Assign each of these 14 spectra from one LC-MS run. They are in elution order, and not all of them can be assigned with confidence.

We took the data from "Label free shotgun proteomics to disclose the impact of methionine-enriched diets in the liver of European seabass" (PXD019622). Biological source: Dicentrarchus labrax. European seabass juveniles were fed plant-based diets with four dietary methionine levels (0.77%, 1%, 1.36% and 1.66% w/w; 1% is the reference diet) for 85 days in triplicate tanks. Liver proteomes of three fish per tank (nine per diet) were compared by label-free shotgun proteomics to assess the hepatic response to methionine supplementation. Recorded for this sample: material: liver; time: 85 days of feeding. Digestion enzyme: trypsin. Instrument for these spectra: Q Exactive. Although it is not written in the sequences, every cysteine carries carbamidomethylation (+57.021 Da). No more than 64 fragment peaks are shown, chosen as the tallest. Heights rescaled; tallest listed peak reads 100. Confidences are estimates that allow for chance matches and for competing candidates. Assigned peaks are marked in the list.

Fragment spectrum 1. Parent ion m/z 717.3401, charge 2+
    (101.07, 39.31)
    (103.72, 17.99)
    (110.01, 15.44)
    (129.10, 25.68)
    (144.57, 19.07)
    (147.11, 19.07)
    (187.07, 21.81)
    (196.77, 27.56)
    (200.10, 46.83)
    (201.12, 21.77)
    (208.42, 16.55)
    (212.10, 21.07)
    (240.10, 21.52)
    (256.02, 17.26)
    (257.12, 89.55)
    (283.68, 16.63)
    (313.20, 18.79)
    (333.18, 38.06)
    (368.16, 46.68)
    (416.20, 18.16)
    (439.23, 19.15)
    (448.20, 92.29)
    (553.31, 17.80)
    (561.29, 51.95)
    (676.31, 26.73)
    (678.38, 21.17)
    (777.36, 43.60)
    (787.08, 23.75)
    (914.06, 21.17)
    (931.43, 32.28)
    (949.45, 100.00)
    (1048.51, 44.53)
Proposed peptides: unidentified

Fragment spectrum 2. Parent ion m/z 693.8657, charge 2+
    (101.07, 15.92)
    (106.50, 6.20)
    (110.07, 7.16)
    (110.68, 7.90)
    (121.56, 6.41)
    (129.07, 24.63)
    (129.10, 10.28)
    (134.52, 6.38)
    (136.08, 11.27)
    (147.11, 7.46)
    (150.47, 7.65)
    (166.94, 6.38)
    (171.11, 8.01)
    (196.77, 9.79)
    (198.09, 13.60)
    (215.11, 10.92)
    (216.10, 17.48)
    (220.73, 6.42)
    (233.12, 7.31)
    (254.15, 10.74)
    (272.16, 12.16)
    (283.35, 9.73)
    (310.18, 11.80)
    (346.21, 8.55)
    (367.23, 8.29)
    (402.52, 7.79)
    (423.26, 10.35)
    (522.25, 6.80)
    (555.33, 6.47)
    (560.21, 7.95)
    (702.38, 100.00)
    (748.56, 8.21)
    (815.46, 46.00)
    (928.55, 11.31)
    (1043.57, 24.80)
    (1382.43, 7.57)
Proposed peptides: none found

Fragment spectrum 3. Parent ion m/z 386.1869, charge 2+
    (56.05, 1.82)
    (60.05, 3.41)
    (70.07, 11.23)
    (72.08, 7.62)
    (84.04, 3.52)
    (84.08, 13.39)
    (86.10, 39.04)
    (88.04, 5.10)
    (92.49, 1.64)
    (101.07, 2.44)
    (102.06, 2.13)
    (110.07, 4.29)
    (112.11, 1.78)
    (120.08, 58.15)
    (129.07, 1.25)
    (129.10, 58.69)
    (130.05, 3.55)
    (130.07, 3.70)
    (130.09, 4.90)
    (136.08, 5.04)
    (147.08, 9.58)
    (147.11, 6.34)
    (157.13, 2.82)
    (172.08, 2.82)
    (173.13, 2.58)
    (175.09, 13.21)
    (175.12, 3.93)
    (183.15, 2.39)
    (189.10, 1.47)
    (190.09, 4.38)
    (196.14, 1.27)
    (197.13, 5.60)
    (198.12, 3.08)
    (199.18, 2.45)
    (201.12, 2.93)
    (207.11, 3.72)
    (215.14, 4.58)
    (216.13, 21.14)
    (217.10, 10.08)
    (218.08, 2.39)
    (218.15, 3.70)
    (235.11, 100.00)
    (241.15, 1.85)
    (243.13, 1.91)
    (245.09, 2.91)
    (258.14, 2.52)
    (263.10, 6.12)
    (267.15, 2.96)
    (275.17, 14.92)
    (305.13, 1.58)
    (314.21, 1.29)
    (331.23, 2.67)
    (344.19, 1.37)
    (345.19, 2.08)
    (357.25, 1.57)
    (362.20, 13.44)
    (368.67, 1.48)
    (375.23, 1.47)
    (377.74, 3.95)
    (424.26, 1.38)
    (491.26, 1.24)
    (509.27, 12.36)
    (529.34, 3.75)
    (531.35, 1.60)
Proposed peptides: unassigned

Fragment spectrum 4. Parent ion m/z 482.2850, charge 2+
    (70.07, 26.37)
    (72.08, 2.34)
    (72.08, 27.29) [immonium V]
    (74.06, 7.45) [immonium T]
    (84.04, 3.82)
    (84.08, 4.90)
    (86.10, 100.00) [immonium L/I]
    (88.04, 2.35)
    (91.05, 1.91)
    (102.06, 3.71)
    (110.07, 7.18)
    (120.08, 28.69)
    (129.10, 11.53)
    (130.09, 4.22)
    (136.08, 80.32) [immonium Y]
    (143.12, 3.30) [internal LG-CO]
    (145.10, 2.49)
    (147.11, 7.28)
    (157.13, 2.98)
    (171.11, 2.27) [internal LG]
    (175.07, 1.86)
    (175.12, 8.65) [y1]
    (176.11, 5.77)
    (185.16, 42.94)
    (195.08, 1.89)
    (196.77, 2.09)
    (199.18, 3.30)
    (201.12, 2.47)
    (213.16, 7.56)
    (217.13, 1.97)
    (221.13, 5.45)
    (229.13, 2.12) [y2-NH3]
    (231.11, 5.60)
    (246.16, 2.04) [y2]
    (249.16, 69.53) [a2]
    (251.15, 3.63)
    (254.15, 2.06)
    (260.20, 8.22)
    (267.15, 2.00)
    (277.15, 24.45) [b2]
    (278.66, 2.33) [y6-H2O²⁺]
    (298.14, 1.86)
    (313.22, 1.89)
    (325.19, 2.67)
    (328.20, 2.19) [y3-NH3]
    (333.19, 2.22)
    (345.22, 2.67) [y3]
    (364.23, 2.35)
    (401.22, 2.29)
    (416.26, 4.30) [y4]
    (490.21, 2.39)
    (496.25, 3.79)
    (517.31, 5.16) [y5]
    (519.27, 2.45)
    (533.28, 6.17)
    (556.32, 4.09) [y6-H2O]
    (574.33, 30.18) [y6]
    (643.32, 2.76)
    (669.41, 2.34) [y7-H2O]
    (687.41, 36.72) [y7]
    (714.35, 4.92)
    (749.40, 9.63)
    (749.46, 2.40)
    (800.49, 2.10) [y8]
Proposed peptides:
1. YLLGTAVAR (highly likely, 90%)
Elemental formula: C44H74N12O12; Calculated mass: 962.5549 Da; Precursor mass error: +0.6 ppm

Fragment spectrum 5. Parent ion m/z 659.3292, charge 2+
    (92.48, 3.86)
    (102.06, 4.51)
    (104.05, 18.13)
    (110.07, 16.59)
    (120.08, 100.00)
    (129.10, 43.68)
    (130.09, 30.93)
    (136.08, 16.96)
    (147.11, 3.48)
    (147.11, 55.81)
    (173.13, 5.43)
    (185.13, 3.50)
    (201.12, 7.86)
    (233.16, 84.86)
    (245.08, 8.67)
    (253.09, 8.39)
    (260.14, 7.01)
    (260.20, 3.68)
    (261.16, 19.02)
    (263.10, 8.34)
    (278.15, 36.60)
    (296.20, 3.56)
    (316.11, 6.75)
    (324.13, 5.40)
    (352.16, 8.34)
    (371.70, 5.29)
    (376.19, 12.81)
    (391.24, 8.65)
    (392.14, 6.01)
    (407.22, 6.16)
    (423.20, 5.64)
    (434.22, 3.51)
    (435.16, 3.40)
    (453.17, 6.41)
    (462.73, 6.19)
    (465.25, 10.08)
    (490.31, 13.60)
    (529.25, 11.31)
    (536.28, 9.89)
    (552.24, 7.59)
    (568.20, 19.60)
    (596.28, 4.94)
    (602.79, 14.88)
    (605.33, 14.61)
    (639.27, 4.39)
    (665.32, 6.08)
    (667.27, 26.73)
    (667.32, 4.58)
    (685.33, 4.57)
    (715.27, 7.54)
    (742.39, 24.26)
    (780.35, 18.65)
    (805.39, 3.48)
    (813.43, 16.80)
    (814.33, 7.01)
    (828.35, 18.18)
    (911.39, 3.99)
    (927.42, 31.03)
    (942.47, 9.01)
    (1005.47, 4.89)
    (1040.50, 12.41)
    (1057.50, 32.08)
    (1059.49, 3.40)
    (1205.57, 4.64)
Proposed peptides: unknown

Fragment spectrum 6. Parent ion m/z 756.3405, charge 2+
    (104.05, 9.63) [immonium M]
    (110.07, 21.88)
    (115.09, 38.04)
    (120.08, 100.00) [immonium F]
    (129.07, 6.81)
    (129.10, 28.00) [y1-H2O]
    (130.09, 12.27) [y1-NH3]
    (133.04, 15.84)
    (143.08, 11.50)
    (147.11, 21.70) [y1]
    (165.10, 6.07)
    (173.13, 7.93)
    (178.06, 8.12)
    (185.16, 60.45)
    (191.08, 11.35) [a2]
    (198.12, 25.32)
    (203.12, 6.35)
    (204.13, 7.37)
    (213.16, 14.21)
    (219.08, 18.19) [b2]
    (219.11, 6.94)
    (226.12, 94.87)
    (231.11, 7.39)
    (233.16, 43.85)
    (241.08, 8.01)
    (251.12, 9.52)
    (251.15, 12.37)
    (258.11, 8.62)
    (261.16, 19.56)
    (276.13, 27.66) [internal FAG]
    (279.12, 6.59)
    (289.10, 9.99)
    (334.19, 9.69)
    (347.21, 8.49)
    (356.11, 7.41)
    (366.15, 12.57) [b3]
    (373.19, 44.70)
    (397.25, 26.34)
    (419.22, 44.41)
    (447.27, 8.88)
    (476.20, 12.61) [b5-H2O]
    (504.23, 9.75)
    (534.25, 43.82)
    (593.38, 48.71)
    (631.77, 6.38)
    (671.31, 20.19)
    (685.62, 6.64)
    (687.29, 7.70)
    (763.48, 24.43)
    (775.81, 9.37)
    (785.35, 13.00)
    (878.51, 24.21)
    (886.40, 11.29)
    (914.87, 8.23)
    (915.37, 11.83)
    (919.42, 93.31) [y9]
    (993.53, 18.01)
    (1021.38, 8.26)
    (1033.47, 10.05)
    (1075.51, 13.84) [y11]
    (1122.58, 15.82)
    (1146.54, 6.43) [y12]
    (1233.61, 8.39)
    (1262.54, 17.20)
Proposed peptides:
1. SMFAGVPSMGESSPK (less likely, 25%)
2. QFMSWLQDVDDK (less likely, 5%)
Another sequence also explains some of the peaks.

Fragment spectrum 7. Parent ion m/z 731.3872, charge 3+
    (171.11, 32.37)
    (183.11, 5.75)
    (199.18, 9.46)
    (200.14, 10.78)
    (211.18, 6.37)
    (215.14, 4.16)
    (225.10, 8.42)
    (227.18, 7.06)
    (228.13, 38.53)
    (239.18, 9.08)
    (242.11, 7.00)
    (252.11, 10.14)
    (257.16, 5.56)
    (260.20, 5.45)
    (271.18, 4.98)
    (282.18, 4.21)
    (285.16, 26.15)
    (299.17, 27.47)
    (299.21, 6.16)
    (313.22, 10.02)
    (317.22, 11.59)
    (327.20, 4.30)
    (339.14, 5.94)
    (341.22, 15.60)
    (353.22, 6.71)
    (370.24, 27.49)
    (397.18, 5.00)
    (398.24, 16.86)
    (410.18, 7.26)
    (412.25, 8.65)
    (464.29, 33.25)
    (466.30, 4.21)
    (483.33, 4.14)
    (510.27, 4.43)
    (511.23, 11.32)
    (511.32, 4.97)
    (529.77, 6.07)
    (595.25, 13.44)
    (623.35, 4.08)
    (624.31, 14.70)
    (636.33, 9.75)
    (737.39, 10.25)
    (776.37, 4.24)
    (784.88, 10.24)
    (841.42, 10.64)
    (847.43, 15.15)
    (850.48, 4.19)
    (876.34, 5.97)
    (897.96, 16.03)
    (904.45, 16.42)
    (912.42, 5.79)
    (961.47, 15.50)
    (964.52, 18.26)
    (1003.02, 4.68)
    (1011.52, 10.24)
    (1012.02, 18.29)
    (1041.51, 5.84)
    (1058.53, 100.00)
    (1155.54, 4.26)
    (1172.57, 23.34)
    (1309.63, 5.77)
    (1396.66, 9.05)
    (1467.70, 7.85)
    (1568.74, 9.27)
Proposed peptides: no confident match

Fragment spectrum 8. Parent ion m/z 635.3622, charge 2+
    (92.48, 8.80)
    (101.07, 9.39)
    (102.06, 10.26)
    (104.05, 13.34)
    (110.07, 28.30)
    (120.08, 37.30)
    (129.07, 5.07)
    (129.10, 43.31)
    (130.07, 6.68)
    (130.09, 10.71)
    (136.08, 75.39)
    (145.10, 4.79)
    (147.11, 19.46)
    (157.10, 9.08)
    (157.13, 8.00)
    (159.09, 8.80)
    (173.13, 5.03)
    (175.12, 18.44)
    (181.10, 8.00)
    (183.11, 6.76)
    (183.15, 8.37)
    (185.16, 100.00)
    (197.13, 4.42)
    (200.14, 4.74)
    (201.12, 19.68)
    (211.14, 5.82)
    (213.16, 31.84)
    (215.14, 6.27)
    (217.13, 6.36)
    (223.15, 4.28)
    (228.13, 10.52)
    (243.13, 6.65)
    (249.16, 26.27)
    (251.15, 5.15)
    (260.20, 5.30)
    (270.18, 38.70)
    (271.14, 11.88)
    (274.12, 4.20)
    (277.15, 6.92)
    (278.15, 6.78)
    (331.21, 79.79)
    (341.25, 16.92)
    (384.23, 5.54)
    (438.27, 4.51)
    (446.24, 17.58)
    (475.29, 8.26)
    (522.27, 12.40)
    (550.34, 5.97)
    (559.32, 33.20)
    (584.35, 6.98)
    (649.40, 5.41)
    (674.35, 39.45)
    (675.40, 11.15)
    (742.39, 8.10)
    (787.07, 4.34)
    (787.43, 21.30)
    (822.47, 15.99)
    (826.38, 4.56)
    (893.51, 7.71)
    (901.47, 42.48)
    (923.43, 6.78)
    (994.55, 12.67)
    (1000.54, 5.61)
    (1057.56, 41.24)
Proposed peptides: no confident match

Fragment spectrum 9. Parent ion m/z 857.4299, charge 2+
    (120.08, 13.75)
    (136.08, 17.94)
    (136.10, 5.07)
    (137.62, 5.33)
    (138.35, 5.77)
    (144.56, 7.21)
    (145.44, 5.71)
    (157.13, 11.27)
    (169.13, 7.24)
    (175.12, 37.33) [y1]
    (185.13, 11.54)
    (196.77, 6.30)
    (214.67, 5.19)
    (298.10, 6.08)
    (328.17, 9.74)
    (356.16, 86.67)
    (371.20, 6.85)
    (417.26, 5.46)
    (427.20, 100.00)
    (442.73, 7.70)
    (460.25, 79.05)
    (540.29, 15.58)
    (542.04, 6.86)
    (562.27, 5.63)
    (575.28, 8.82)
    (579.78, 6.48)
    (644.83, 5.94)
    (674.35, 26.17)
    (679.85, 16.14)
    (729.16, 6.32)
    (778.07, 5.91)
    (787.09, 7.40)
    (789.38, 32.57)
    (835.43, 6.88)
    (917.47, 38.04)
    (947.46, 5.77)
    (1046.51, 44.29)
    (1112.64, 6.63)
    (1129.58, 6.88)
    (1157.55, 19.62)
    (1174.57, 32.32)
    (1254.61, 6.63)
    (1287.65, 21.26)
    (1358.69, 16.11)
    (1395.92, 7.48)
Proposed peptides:
1. PLTCDTSMHIRQVR (less likely, 25%)
2. QSSAFGSPQRQAFFR (less likely, 10%)
Another sequence also explains some of the peaks.

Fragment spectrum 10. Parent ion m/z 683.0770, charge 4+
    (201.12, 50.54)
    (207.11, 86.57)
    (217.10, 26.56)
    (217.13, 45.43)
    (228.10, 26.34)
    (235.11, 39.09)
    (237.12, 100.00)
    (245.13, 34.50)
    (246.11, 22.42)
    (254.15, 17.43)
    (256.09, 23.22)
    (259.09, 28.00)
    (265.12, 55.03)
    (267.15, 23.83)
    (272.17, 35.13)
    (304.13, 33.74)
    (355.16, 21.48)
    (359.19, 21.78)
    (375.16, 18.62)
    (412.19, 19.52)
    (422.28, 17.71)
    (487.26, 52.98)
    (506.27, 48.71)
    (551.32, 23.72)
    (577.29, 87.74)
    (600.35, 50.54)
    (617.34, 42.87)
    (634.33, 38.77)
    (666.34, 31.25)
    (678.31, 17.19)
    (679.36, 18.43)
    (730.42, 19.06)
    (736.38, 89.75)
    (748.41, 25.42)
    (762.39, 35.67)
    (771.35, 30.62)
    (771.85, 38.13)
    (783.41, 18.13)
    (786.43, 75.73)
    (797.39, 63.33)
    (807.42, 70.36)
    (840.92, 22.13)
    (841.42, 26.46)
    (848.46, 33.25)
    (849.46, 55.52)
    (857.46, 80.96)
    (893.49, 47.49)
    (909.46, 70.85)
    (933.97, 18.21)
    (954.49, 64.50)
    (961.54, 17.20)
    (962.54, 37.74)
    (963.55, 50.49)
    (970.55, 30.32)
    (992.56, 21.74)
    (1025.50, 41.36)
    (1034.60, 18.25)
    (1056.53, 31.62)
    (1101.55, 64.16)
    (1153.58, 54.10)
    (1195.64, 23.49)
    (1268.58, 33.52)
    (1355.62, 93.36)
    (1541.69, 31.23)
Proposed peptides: not identified
Part of the spectrum fits: TYFFAGPIYMR (2+, m/z 683.34): b2 265.12, b3 412.19, y5 679.36, y6 736.38, y7 807.42, y8 954.49, y9 1101.55

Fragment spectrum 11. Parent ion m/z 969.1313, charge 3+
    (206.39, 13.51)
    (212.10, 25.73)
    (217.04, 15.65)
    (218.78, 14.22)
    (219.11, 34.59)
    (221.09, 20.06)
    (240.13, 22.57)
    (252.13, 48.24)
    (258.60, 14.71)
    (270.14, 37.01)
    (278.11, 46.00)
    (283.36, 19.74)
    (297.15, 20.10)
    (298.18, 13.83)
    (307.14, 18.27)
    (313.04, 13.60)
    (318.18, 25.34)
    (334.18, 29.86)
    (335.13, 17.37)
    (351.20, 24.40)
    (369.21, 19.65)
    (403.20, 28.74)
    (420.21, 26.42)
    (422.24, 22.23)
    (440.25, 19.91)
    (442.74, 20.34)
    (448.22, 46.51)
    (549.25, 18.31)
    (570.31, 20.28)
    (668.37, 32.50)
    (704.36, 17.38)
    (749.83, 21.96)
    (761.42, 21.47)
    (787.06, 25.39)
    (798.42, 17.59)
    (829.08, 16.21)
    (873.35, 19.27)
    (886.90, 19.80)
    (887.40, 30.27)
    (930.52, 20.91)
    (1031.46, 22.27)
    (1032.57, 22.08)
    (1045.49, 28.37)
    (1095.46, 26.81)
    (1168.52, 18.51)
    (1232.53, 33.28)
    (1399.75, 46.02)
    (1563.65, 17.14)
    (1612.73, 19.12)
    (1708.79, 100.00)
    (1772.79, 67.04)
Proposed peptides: no peptide assigned

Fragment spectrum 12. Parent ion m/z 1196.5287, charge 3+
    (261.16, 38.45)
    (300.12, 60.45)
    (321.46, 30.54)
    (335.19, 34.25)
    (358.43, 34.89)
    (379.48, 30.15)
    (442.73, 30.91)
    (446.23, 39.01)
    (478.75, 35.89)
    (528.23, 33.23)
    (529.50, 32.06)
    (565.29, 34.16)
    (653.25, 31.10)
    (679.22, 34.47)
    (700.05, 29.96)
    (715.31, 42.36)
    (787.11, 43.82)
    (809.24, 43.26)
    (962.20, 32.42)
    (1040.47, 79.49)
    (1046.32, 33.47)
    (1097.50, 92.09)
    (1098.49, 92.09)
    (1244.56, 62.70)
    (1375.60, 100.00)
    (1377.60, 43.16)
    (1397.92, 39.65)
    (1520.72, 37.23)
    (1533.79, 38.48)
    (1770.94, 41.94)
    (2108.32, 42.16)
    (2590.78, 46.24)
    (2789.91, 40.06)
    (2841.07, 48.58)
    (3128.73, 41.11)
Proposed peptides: unknown

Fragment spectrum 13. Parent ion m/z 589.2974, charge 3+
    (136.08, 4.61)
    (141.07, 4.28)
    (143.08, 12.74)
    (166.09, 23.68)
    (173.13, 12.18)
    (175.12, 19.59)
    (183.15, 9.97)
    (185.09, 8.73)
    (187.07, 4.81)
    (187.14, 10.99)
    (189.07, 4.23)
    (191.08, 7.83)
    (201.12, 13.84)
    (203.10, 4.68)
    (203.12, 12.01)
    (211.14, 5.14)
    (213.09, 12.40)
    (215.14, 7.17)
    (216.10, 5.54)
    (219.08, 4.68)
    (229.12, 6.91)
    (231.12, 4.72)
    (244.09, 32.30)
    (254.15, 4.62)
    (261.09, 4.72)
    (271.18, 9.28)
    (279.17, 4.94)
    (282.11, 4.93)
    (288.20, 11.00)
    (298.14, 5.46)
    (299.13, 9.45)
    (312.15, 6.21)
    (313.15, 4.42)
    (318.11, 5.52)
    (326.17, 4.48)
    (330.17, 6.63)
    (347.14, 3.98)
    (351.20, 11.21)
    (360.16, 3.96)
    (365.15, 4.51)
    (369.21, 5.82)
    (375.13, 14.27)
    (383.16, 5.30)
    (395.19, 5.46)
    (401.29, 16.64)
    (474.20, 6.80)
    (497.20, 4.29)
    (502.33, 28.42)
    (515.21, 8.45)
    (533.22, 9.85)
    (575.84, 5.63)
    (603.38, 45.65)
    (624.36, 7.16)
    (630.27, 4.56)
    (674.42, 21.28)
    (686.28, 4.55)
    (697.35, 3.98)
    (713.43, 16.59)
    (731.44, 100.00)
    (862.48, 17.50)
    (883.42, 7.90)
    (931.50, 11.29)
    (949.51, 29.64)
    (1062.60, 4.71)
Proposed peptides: no peptide assigned

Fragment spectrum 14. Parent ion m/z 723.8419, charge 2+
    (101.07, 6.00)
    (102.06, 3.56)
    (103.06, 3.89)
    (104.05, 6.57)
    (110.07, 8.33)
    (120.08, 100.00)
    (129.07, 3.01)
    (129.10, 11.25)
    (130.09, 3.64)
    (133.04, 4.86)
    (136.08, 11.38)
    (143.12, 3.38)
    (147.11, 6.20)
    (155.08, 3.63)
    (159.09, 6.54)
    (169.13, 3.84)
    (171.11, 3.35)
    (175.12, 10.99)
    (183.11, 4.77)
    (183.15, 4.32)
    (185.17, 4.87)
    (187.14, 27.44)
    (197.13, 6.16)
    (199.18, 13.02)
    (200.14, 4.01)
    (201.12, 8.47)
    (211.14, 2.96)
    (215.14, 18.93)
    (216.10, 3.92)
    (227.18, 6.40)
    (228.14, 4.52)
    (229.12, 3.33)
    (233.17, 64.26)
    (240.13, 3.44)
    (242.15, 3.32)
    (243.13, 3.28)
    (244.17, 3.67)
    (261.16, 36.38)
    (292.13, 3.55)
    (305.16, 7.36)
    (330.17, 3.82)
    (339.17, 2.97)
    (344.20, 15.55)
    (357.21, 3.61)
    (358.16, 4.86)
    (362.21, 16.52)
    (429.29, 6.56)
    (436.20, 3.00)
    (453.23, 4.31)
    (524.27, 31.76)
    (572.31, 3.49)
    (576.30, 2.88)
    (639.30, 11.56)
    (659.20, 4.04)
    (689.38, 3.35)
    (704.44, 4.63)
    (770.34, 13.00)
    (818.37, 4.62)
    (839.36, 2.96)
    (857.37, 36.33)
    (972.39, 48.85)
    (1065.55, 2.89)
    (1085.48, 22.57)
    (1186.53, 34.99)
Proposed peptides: unassigned